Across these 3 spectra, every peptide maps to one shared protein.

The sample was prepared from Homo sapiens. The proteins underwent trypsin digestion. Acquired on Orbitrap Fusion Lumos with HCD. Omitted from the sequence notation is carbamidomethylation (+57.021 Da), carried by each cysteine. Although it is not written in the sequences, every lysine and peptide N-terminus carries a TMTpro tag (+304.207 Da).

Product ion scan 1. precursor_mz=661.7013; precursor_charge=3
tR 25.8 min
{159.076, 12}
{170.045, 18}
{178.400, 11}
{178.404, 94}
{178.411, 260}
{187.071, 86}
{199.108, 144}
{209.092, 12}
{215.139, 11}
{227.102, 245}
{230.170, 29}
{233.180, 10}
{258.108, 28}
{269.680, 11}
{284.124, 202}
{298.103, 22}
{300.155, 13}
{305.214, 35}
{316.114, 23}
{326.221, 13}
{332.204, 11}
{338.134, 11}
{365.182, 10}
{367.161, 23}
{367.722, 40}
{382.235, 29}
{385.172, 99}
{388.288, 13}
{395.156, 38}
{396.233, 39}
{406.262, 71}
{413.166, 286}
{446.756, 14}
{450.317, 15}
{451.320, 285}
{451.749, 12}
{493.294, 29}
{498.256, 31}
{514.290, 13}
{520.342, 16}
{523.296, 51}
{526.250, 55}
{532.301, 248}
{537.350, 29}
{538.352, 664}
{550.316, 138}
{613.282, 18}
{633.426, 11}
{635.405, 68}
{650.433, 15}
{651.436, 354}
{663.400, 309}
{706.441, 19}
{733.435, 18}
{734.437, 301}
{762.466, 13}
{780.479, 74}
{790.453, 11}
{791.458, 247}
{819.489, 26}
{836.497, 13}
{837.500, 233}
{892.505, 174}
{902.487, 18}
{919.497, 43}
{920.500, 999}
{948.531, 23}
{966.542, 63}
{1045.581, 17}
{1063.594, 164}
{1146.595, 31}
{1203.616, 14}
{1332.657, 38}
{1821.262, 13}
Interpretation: TSGLAGEPEGELSK
Estimated probability: 99%
Assignments:
int. GE-CO 159.076
int. GE 187.071
int. EP-CO 199.108
int. EP-H2O 209.092
int. EP 227.102
int. AGE 258.108
y2²⁺ 269.680
int. GEP 284.124
int. EGE-H2O 298.103
int. GEL 300.155
tag ion 305.214
int. EGE 316.114
y3²⁺ 326.221
b1 406.262
int. GEPE 413.166
y1 451.320
b2 493.294
y2-H2O 520.342
y7-H2O²⁺ 523.296
int. PEGEL 526.250
y7²⁺ 532.301
y2 538.352
b3 550.316
int. PEGELS 613.282
y3-H2O 633.426
a4 635.405
y3 651.436
b4 663.400
a5 706.441
b5 734.437
y4-H2O 762.466
y4 780.479
b6 791.458
y5-H2O 819.489
y5 837.500
a7 892.505
b7-H2O 902.487
b7 920.500
y6-H2O 948.531
y6 966.542
y7-H2O 1045.581
y7 1063.594
b9 1146.595
b10 1203.616
b11 1332.657

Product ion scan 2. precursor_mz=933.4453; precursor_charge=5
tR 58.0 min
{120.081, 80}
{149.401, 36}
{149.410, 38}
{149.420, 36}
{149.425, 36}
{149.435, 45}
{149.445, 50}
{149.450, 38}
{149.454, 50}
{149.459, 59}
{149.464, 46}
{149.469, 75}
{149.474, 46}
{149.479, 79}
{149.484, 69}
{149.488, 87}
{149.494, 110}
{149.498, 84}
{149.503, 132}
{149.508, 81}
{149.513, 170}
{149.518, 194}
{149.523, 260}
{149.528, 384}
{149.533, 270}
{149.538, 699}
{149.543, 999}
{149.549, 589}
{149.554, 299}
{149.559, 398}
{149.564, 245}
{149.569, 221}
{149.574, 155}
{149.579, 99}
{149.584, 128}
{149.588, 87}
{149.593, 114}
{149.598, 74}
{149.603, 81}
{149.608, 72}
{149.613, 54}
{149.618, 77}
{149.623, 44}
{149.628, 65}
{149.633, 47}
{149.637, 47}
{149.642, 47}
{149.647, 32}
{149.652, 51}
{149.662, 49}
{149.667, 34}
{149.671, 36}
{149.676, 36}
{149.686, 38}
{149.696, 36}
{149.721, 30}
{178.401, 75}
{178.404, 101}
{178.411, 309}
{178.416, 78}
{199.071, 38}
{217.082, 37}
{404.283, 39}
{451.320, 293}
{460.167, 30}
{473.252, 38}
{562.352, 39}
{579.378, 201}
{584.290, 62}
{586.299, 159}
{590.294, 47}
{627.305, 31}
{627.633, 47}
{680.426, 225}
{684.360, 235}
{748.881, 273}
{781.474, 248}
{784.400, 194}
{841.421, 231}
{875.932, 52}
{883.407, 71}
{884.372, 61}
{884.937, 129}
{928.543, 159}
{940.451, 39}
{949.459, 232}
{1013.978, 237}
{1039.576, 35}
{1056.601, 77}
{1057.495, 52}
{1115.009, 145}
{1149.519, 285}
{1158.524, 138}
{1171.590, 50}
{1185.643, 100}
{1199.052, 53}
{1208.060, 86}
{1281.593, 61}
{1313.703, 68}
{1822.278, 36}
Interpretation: EREPEPEPVEANSEESDSVFSENTEDLQEQFTTQK
Estimated probability: 99%
Assignments:
immonium F 120.081
y1 451.320
int. NSEE 460.167
b5²⁺ 473.252
y2-NH3 562.352
y2 579.378
b7²⁺ 586.299
y3 680.426
b9²⁺ 684.360
b10²⁺ 748.881
y4 781.474
b11²⁺ 784.400
b12²⁺ 841.421
b13-H2O²⁺ 875.932
b13²⁺ 884.937
y5 928.543
b14-H2O²⁺ 940.451
b14²⁺ 949.459
b15²⁺ 1013.978
y6-NH3 1039.576
y6 1056.601
b16²⁺ 1057.495
b17²⁺ 1115.009
b18-H2O²⁺ 1149.519
b18²⁺ 1158.524
b7 1171.590
y7 1185.643
b19-H2O²⁺ 1199.052
b19²⁺ 1208.060
b20²⁺ 1281.593
y8 1313.703

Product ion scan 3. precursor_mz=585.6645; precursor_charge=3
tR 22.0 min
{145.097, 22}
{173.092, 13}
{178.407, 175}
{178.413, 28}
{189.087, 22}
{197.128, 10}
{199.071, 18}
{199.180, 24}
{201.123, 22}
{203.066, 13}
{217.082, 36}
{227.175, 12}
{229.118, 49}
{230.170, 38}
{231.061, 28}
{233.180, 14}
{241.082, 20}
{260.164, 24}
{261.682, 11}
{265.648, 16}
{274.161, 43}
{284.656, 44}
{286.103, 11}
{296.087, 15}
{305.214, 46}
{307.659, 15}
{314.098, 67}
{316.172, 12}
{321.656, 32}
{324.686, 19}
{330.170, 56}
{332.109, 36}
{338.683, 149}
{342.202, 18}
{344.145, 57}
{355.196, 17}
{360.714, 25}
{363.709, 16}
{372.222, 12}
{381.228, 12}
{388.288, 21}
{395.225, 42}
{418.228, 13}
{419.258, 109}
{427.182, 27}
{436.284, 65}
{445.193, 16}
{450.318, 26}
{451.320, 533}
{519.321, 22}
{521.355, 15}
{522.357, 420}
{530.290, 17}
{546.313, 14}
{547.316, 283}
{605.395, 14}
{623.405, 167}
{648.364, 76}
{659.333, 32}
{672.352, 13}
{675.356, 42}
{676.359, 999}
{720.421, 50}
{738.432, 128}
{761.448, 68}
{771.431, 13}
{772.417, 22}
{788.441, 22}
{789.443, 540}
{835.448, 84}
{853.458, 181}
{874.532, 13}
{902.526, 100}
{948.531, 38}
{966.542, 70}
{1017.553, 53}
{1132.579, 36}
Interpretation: NQEILDDTAK
Estimated probability: 99%
Assignments:
int. TA-CO 145.097
int. TA 173.092
int. DT-CO 189.087
int. DT-H2O 199.071
int. IL-CO 199.180
int. LD-CO 201.123
int. DD-CO 203.066
int. DT 217.082
int. IL 227.175
int. LD 229.118
int. DD 231.061
y2²⁺ 261.682
tag ion 305.214
int. DDT-H2O 314.098
int. DDT 332.109
int. ILD 342.202
int. LDD 344.145
y4-H2O²⁺ 360.714
y5-H2O²⁺ 418.228
b1 419.258
int. LDDT 445.193
y1 451.320
a2 519.321
y2 522.357
b2-NH3 530.290
b2 547.316
y3-H2O 605.395
y3 623.405
a3 648.364
b3-NH3 659.333
b3 676.359
y4-H2O 720.421
y4 738.432
a4 761.448
b4-H2O 771.431
b4-NH3 772.417
b4 789.443
y5-H2O 835.448
y5 853.458
a5 874.532
b5 902.526
y6-H2O 948.531
y6 966.542
b6 1017.553
b7 1132.579

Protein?
Transport and Golgi organization protein 1 homolog (MIA3, Q5JRA6).